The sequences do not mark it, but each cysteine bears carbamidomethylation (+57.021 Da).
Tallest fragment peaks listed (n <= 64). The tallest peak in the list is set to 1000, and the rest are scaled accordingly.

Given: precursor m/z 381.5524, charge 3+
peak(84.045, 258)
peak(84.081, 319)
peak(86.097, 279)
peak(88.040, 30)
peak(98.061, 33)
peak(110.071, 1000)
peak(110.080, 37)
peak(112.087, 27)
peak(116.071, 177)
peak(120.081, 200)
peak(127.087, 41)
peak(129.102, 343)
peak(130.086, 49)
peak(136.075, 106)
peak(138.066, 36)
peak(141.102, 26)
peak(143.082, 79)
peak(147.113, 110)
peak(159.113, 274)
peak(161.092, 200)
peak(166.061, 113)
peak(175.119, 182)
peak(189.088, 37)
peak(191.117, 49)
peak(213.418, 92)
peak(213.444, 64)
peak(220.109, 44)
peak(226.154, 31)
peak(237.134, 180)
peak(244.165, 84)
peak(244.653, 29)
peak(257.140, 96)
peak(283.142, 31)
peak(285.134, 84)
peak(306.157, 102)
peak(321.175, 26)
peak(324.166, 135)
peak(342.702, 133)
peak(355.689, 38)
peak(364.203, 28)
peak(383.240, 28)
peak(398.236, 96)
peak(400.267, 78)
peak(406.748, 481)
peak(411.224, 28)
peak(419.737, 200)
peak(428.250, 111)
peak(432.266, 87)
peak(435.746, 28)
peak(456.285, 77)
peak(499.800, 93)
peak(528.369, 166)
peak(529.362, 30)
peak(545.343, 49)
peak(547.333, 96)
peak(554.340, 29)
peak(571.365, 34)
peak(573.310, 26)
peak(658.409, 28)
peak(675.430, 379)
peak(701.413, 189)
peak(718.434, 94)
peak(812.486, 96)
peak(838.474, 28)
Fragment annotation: -
Suggested sequence: unknown

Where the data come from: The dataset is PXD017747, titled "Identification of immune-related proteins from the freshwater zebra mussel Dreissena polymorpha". Species: Dreissena polymorpha. Peptides were produced with trypsin as the protease. Data were collected on Q Exactive HF.